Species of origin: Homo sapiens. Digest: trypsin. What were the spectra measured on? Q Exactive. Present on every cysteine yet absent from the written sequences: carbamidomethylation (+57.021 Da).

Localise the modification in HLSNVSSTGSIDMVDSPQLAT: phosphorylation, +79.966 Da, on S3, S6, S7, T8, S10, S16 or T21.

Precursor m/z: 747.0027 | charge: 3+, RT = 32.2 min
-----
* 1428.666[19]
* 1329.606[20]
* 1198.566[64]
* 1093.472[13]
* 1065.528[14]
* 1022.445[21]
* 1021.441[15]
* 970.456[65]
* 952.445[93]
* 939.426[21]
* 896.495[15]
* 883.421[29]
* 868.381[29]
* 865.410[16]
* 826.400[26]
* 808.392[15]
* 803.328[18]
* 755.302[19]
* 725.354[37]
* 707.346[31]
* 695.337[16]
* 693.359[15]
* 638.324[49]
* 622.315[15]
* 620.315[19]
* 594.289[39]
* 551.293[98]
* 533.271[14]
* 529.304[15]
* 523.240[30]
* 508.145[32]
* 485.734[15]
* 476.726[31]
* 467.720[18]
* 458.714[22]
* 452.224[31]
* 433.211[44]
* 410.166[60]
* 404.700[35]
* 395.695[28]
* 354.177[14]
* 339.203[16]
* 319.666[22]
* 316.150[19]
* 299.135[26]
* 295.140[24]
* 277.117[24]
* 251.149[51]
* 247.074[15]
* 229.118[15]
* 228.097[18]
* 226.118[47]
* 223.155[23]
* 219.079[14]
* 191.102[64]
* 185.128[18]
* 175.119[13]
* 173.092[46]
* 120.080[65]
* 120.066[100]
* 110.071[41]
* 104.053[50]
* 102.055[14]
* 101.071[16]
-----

S16 is the site: HLSNVSSTGSIDMVDS[Phospho]PQLAT. Ion(s) y1 at 120.066 and y2 at 191.102: match for S16, no match for T21. The ion evidence from b10 at 970.456, b12 at 1198.566 and b13 at 1329.606 matches a modified S16 and not a modification on S10. Localization to S16 is in line with b9 at 883.421, b10 at 970.456 and b12 at 1198.566; localization to T8 is not.

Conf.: 0.99
Peak annotations: imm. Q (101.07); y1-H2O (102.06); imm. M (104.05); imm. H (110.07); y1 (120.07); y2-H2O (173.09); int. LA (185.13); y2 (191.10); int. DM-CO (219.08); a2 (223.16); int. PQ (226.12); int. ID (229.12); int. DM (247.07); b2 (251.15); int. SID (316.15); b6++ (319.67); int. PQL (339.20); b7-H2O++ (354.18); b8-H2O++ (404.70); b9-H2O++ (433.21); b4 (452.22); b10-H2O++ (476.73); b10++ (485.73); int. DS[Phospho]PQ (508.15); b11-H2O++ (533.27); b5 (551.29); b6-H2O (620.32); b6 (638.32); b7-H2O (707.35); b7 (725.35); b8-H2O (808.39); b8 (826.40); b9-H2O (865.41); b9 (883.42); b10-H2O (952.45); b10 (970.46); b11-H2O (1065.53); b12 (1198.57); b13 (1329.61); b14 (1428.67)